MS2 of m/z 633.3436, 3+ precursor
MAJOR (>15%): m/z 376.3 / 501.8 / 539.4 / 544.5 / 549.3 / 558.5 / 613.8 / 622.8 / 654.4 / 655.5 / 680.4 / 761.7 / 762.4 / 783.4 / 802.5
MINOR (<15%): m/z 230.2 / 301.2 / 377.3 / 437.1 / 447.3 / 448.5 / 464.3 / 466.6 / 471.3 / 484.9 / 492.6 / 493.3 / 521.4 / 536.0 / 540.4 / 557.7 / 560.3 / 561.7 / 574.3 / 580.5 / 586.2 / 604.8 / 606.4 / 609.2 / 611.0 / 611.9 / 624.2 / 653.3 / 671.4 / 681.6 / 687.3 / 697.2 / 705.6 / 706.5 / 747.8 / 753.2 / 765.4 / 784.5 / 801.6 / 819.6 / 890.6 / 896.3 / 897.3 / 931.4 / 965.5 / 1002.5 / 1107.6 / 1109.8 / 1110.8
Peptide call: TDK(tmt)LDEALEDYK(tmt)
Posterior probability: 0.99
Not ruled out: -
Modified residues: a TMT 6/10/11-plex tag on K3 and a TMT 6/10/11-plex tag on K12 | Formula: C78[13C]8H138N16[15N]2O29 | Calculated mass: 1897.0086 Da | Share of listed intensity explained: 63% | Order not fixed by the main ion series: T1-K3
Ions assigned:
m/z 376.3: y1
m/z 377.3: y1 isotope
m/z 466.6: b6^2+
m/z 501.8: b7^2+
m/z 521.4: y2-H2O
m/z 539.4: y2
m/z 540.4: y2 isotope
m/z 558.5: b8^2+
m/z 574.3: b3
m/z 606.4: y8^2+
m/z 613.8: b9-H2O^2+
m/z 622.8: b9^2+
m/z 654.4: y3
m/z 655.5: y3 isotope
m/z 671.4: b10-H2O^2+
m/z 680.4: b10^2+
m/z 761.7: b11^2+
m/z 765.4: y4-H2O
m/z 783.4: y4
m/z 802.5: b5
m/z 931.4: b6
m/z 1002.5: b7

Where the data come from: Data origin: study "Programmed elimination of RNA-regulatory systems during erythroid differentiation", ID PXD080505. The study's record names Homo sapiens and Mus musculus. Sorted reticulocytes lysed in urea, reduced/alkylated, chloroform-methanol precipitated, Trypsin/LysC digested, TMT labeled, pooled, basic pH reversed-phase fractionated (12 fractions), nanoLC on Accucore C18, Orbitrap Lumos/Ascend with FAIMS in SPS-MS3 mode. The sample: material: sorted blood reticulocytes; method: TMT multiplexed, SPS-MS3 with FAIMS; fraction: BPRP fraction 06. Enzymatic digestion was performed using trypsin. Ion dissociation was performed by CID. Fragment masses are of low resolution, good to about 0.5 m/z.